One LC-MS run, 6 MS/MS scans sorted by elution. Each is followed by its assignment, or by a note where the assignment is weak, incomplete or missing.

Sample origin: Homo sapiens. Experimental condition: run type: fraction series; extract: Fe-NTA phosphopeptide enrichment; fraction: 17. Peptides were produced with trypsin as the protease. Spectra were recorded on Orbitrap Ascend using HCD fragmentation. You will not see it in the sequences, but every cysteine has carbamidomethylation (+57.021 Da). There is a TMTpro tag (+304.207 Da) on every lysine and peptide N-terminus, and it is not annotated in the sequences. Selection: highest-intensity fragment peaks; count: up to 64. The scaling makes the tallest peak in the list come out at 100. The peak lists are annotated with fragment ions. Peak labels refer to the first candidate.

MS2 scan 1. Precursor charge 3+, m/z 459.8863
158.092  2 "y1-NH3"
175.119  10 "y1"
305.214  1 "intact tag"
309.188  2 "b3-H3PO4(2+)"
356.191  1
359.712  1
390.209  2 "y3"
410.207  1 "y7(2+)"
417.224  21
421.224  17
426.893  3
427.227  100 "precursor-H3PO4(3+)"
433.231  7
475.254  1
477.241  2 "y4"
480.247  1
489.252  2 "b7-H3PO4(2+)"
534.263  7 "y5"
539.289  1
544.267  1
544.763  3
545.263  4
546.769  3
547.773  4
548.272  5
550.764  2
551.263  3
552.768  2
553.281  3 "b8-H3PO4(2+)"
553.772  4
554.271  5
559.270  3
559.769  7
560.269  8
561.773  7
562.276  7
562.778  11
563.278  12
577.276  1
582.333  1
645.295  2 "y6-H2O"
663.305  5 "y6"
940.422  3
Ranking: {"S(+79.97)SREGSSQR": "55%", "SS(+79.97)REGSSQR": "45%"}
Protein match: Mitotic-spindle organizing protein 2B (MZT2B, Q6NZ67) | Taxon: Homo sapiens

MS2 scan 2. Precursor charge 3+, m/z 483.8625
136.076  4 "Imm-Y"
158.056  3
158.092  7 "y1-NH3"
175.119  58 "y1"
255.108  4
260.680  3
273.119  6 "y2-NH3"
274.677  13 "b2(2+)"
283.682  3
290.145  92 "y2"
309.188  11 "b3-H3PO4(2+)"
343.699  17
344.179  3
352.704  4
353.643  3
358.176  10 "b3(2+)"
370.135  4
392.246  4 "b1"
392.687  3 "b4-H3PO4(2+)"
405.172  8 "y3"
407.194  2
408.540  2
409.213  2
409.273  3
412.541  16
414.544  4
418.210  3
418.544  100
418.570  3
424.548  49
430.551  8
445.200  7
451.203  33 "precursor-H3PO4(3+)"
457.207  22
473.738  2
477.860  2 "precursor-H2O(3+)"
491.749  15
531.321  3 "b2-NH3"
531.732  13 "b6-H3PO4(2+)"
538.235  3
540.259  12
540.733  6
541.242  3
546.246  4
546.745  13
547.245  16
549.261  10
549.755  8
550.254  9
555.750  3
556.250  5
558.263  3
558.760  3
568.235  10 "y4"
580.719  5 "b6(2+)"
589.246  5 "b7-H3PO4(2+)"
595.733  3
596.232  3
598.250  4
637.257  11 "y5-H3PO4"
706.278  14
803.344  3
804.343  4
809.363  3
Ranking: {"SRS(+79.97)S(+79.97)YDDR": "99%"}
Precursor mass error: -0.2 ppm | Cleavages seen: 7 of 7 | Protein match: Dual specificity protein kinase CLK2 (CLK2, P49760) | Taxon: Homo sapiens

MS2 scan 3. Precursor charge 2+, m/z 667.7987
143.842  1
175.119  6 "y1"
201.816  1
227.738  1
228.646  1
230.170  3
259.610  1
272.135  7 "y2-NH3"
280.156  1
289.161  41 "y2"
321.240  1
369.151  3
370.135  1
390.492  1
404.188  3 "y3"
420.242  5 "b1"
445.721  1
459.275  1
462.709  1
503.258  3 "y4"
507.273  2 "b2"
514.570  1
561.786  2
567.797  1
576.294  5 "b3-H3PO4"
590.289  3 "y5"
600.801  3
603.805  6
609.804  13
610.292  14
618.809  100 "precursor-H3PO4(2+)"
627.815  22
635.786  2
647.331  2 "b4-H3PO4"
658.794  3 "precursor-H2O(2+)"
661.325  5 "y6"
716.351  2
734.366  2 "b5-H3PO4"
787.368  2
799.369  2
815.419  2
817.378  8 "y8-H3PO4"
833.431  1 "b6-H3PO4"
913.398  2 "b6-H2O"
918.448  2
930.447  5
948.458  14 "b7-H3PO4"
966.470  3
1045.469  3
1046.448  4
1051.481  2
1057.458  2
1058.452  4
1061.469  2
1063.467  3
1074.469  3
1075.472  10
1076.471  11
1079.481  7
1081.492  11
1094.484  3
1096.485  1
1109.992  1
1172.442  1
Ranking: {"DSS(+79.97)ASVDNR": "98%"}
Precursor mass error: -0.5 ppm | Cleavages seen: 8 of 8 | Protein match: Ubiquitin carboxyl-terminal hydrolase 47 (USP47, Q96K76) | Taxon: Homo sapiens

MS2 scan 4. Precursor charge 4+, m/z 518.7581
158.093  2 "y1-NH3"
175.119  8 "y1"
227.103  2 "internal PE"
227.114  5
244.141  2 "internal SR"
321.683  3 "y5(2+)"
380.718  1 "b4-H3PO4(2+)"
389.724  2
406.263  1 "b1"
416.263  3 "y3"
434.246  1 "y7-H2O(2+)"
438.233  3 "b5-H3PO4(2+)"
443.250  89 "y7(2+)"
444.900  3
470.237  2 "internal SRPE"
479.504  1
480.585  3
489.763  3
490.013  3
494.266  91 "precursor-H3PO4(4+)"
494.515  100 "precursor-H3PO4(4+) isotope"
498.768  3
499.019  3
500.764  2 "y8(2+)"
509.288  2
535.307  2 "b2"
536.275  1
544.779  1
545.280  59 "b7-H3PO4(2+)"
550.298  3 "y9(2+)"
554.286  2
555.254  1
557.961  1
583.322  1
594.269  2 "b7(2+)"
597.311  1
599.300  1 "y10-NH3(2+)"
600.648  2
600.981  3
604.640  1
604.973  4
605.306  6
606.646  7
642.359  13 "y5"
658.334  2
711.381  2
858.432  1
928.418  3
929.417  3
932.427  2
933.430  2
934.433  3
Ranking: {"TES(+79.97)RDVDSRPEIQR": "99%"}
Precursor mass error: +0.6 ppm | Cleavages seen: 8 of 13 | Protein match: CKLF-like MARVEL transmembrane domain-containing protein 4 (CMTM4, Q8IZR5) | Taxon: Homo sapiens

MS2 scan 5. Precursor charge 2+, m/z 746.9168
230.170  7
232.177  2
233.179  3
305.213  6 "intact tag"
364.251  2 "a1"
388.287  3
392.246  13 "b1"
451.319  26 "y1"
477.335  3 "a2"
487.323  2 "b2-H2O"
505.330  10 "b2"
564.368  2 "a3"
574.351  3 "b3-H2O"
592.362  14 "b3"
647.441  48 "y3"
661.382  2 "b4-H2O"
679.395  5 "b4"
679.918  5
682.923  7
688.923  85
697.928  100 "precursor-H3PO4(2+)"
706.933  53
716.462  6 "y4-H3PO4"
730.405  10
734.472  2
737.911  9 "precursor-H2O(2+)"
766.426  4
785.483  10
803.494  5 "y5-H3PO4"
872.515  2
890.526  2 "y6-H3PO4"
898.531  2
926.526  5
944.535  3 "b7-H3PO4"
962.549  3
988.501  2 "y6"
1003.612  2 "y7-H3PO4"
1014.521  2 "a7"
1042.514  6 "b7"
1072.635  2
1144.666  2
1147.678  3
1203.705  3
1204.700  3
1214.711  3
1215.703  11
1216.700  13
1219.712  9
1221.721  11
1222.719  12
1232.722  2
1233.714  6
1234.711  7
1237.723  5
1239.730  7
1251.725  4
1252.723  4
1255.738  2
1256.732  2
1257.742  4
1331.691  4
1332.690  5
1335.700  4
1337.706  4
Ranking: {"SLSSS(+79.97)PVK": "95%"}
Precursor mass error: -0.3 ppm | Cleavages seen: 6 of 7 | Protein match: Cdc42 effector protein 4 (CDC42EP4, Q9H3Q1) | Taxon: Homo sapiens

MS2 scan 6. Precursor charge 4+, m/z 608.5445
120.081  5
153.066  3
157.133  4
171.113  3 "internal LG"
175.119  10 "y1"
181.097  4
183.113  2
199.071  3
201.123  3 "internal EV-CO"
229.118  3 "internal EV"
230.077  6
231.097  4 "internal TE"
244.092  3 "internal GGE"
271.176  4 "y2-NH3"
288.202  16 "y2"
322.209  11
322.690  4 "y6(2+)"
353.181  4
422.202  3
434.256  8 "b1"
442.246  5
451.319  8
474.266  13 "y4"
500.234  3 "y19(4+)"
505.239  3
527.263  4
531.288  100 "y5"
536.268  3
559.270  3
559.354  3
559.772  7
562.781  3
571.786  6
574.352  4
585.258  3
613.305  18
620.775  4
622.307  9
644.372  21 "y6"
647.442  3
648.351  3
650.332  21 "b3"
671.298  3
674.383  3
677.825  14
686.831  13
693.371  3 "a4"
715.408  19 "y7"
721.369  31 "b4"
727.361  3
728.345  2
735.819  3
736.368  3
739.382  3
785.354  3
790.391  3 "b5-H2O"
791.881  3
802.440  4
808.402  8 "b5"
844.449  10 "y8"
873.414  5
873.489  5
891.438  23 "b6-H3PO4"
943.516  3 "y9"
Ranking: {"ESEAST(+79.97)PTATEVEALGGELR": "70%", "ESEASTPTAT(+79.97)EVEALGGELR": "15%", "ESEASTPT(+79.97)ATEVEALGGELR": "15%"}
Protein match: FERM domain-containing protein 5 (FRMD5, Q7Z6J6) | Taxon: Homo sapiens